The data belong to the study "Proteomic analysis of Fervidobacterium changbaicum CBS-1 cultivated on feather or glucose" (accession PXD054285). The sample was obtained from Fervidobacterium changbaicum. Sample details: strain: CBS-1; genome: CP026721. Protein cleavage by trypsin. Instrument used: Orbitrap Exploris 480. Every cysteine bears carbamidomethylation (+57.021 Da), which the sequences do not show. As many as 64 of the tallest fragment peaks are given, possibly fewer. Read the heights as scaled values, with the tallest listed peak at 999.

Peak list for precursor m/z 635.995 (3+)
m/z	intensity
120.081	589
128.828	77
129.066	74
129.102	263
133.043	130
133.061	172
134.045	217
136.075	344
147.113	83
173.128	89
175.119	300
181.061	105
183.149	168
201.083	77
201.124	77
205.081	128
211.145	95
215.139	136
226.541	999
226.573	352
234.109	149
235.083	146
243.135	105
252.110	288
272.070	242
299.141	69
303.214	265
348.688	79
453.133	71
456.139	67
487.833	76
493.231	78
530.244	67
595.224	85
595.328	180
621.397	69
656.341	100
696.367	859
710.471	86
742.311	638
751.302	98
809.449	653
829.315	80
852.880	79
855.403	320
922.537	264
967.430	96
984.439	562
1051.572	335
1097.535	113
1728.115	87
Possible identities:
1. NHIDDFLEILTYEKR 99%
Theoretical neutral mass: 1904.9632 Da
Intensity explained: 59%
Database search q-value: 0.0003
Protein: Diguanylate cyclase (CBS1_03215, A0ABX5QQU9)
Neutral mass: 1904.963 Da
Residues the ladder does not order: N1-H2, I3-F6, Y12-E13
Fragment matches: 175.119 -> y1 | 303.214 -> y2 | 595.328 -> y4 | 696.367 -> y5 | 348.688 -> y5(2+) | 809.449 -> y6 | 922.537 -> y7 | 1051.572 -> y8 | 252.110 -> b2 | 742.311 -> b6 | 855.403 -> b7 | 984.439 -> b8 | 1097.535 -> b9 | 656.341 -> b11(2+) | 235.083 -> b2-NH3 | 967.430 -> b8-NH3 | 215.139 -> internal LT | 243.135 -> internal LE | 120.081 -> F immonium | 136.075 -> Y immonium